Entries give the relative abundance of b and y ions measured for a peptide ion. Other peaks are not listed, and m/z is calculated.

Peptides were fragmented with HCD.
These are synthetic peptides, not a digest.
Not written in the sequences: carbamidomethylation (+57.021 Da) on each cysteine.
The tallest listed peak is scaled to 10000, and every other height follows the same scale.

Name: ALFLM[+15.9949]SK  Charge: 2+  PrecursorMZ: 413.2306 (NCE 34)
147.113(1743) (y1),
185.128(5244) (b2),
234.145(6382) (y2),
321.170(222) (y5^2),
381.180(10000) (y3),
494.264(8745) (y4),
641.333(8901) (y5),
754.417(557) (y6)

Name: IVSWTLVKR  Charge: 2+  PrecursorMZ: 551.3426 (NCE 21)
175.119(502) (y1),
213.160(3447) (b2),
300.192(502) (b3),
401.750(329) (y6^2),
402.282(316) (y3),
445.266(8594) (y7^2),
486.271(272) (b4),
494.801(2136) (y8^2),
515.366(527) (y4),
616.414(1769) (y5),
802.493(1228) (y6),
889.525(10000) (y7)

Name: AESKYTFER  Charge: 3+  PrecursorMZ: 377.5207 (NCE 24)
175.119(1320) (y1),
201.087(2866) (b2),
208.611(16) (b4^2),
226.119(386) (y3^2),
276.642(242) (y4^2),
288.119(52) (b3),
290.142(20) (b5^2),
304.162(1920) (y2),
340.666(82) (b6^2),
358.174(106) (y5^2),
416.214(114) (b4),
422.222(1729) (y6^2),
451.230(3821) (y3),
465.738(9062) (y7^2),
530.259(2930) (y8^2),
552.278(5469) (y4),
579.277(212) (b5),
680.325(290) (b6),
715.341(10000) (y5),
843.436(254) (y6)